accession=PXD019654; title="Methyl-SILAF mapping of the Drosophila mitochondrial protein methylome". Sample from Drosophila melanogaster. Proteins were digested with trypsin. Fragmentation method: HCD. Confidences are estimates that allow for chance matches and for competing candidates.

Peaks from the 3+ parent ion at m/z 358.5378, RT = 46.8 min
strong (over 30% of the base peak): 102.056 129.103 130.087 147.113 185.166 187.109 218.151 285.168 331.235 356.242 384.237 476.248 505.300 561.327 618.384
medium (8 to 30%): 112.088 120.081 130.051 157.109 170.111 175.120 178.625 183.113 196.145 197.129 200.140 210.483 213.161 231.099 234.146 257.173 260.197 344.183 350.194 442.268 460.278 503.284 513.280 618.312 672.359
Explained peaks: imm(E) = 102.056 | imm(R-17) = 112.088 | y1-18 = 129.103 | y1-17 = 130.087 | y1 = 147.113 | y2-18 = 200.140 | y2 = 218.151 | int ET = 231.099 | a2 = 257.173 | b2 = 285.168 | y3 = 331.235 | int TEL = 344.183 | a3 = 356.242 | b3 = 384.237 | y4-18 = 442.268 | y4 = 460.278 | b4 = 513.280 | y5 = 561.327 | y6-18 = 672.359
Interpretation: RQVETELAK (confidence 99%)
Modifications: none
Formula: C45H80N14O16
Cleavages seen: 7 of 8
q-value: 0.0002
Protein: Sphingosine-1-phosphate lyase (Sply, Q9V7Y2)
Organism: Drosophila melanogaster
Precursor neutral mass: 1072.592 Da